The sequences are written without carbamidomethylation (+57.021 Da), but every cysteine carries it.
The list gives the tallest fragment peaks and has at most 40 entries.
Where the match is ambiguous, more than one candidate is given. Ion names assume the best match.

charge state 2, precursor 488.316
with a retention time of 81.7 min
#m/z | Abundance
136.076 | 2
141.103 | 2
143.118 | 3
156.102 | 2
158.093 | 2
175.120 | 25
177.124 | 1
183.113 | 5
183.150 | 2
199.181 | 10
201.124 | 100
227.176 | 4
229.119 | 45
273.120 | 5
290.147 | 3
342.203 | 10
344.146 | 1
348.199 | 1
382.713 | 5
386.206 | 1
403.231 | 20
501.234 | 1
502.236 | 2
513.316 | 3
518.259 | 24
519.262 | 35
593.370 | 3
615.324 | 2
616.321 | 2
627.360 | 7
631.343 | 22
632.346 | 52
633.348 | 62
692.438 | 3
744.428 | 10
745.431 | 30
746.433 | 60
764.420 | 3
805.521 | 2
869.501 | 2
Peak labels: y5 = 593.370; y6 = 692.438; y7 = 805.521; a2 = 143.118; Y immonium = 136.076
Best candidate: GLLVAYLVK
Confidence: 0.90
Modified residues: none; Bonds covered: 3 of 8; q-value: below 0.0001; Precursor neutral mass: 974.617 Da
Likely interfering peptide: DLLLDIDR, charge 2, m/z 486.77; its peaks: y1 = 175.120; b2 = 229.119; y2 = 290.147; b3 = 342.203; y3 = 403.231; y4 = 518.259; y5 = 631.343; y6 = 744.428

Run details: Sample from Moorella thermoacetica ATCC 39073. Recorded for this sample: strain: ATCC 39073. Proteins were subjected to digestion with trypsin. Instrument used: Orbitrap Fusion Lumos. Fragmentation used: HCD.